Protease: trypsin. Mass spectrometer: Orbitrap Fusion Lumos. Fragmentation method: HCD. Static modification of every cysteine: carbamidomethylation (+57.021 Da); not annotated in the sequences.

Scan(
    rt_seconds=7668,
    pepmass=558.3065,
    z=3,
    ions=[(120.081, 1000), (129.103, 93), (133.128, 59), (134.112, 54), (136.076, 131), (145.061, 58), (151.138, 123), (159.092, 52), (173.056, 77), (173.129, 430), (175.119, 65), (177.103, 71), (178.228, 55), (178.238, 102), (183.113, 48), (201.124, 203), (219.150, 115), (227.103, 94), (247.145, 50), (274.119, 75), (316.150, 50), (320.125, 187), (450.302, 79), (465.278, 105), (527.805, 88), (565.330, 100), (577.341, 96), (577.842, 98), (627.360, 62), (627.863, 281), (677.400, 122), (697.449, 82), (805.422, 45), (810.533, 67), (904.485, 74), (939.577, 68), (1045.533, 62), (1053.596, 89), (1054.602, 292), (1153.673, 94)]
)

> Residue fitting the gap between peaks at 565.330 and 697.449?
The interval measures 132.119 and matches lysine (K) with a SILAC label, residue mass 132.120.

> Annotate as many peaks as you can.
F immonium at 120.081 | int VT-CO at 173.129 | y(8) at 1054.602 | y(10)++ at 627.863 | int VT at 201.124 | b(3) at 320.125 | y(1) at 151.138 | y(11)++ at 677.400 | int FV-CO at 219.150 | y(4) at 565.330 | y(9)++ M+1 at 577.842 | y(9)++ at 577.341 | y(9) at 1153.673 | y(8)++ at 527.805 | y(5) at 697.449 | y(3) at 450.302 | b(2) at 173.056 | y(7) at 939.577 | y(6) at 810.533 | y(1)-H2O at 133.128 | a(2) at 145.061 | y(1)-NH3 at 134.112 | W immonium at 159.092 | int FV at 247.145 | int TVD at 316.150 | int VT-H2O at 183.113

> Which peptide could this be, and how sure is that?
DGFVTVDELK[+4.0251]DWIK[+4.0251]
Certainty: very high, 99%

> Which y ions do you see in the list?
y1, y3, y4, y5, y6, y7, y8, y9, y10 and y11.

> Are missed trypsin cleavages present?
No.

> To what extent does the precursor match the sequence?
Against the calculated m/z of 558.3059, the error is +1.0 ppm.

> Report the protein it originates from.
Calumenin (CALU, O43852), residues 85 to 98.